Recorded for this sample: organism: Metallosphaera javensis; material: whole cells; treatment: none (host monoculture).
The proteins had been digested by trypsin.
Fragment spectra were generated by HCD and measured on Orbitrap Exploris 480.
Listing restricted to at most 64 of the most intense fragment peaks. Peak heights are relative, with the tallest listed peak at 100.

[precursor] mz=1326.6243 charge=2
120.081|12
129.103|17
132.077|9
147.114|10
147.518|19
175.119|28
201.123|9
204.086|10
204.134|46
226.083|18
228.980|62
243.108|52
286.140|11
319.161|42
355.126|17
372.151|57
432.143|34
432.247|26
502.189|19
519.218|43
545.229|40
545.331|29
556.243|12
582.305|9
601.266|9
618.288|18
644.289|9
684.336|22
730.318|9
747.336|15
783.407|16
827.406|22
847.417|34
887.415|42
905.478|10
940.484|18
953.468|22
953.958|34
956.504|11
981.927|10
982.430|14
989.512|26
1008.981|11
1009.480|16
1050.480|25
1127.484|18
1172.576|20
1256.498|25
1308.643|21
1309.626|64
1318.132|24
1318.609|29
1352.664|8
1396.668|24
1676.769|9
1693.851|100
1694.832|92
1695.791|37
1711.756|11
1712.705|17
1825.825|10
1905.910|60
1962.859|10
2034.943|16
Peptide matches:
1. NQEFVEPDPSLSHSENFLYMIR - 0.99
Mass error: +0.5 ppm; Share of listed intensity explained: 42%; Cleavages seen: 12 of 21; Order not fixed by the main ion series: N1-Q2, P7-D8, P9-L11, S14-E15, N16-L18, Y19-I21
Interpreted peaks: 120.081 [immonium F]; 175.119 [y1]; 201.123 [internal SL]; 226.083 [b2-NH3]; 243.108 [b2]; 355.126 [b3-NH3]; 372.151 [b3]; 502.189 [b4-NH3]; 519.218 [b4]; 582.305 [y4]; 601.266 [b5-NH3]; 618.288 [b5]; 747.336 [b6]; 847.417 [y14²⁺]; 953.468 [y16²⁺]; 956.504 [y7]; 1008.981 [y17-H2O²⁺]; 1009.480 [y17-NH3²⁺]; 1172.576 [y9]; 1309.626 [y10]; 1396.668 [y11]; 1693.851 [y14]; 1905.910 [y16]; 2034.943 [y17]